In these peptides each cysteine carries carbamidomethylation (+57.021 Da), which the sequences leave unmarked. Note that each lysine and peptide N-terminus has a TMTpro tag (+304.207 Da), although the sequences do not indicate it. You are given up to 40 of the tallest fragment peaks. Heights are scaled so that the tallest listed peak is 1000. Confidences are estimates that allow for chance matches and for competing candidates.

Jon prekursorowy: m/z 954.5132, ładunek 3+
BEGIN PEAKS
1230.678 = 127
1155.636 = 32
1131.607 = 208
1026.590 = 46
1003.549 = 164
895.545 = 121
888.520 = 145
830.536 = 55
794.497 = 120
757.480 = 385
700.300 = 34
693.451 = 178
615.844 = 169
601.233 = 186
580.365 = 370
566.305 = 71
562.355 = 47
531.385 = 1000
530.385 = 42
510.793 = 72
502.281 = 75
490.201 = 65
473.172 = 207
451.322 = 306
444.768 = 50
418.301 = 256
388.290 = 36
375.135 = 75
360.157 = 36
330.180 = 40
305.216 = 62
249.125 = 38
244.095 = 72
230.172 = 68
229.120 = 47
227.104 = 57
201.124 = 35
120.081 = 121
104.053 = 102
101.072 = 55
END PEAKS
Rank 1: LIPEMDQVFTEVEMTTLEK - 0.99
Chemical formula: C115[13C]14H211N23[15N]4O40S2
Calculated monoisotopic mass: 2860.5099 Da
Precursor mass error: +2.7 ppm
Cleavages seen: 14 of 18
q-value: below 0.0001
From protein: Hypoxia up-regulated protein 1 (Hyou1, Q9JKR6)
Position in protein: 841-859
Species: Mus musculus
Residues the ladder does not order: P3-E4, F9-V12
Fragment ions: 451.322 = y1 | 580.365 = y2 | 693.451 = y3 | 794.497 = y4 | 895.545 = y5 | 1026.590 = y6 | 1155.636 = y7 | 418.301 = b1 | 531.385 = b2 | 757.480 = b4 | 888.520 = b5 | 1003.549 = b6 | 1131.607 = b7 | 1230.678 = b8 | 562.355 = y2-H2O | 201.124 = internal-EV-CO | 227.104 = internal-PE | 229.120 = internal-EV | 244.095 = internal-DQ | 249.125 = internal-FT | 360.157 = internal-VEM | 375.135 = internal-MDQ | 473.172 = internal-PEMD | 601.233 = internal-PEMDQ | 700.300 = internal-PEMDQV | 101.072 = immonium Q | 104.053 = immonium M | 120.081 = immonium F | 305.216 = cleaved tag

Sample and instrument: Sample organism: Mus musculus. Sample conditions: material: medial prefrontal cortex. Digested with trypsin. Instrument used: Orbitrap Fusion Lumos.